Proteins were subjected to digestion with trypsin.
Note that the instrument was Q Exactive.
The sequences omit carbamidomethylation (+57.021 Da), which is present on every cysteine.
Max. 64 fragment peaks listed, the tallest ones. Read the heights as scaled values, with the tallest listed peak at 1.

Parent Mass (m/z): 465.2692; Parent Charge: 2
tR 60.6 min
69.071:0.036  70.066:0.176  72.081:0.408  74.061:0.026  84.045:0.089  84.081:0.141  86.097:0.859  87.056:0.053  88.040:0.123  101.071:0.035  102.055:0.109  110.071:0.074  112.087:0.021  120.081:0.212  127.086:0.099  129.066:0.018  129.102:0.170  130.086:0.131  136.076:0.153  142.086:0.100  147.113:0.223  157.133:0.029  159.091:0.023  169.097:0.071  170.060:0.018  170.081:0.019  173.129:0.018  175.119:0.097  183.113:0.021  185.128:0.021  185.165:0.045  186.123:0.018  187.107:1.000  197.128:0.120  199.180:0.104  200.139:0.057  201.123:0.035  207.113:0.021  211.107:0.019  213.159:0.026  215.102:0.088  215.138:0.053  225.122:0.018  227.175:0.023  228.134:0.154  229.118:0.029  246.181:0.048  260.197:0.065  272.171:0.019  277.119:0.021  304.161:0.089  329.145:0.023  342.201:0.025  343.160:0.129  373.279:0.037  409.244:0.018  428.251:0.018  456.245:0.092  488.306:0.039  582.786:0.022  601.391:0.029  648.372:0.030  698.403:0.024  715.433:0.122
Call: VDNLVELK
Probability correct: 98%
Close rivals: none found
Precursor mass error: +1.0 ppm
Intensity explained: 69%
Bond coverage: 5 of 7
Neutral mass: 928.524 Da
Fragment ions: 72.081: imm(V) | 84.045: imm(E-H2O) | 84.081: imm(K-NH3) | 86.097: imm(L/I) | 87.056: imm(N) | 88.040: imm(D) | 102.055: imm(E) | 129.102: y1-H2O | 130.086: y1-NH3 | 147.113: y1 | 185.165: int. LV-CO | 187.107: a2 | 200.139: int. NL-CO | 201.123: int. VE-CO | 211.107: int. VE-H2O | 213.159: int. LV | 215.102: b2 | 228.134: int. NL | 229.118: int. VE | 260.197: y2 | 329.145: b3 | 342.201: int. LVE | 343.160: int. DNL | 456.245: int. NLVE | 488.306: y4 | 601.391: y5 | 698.403: y6-NH3 | 715.433: y6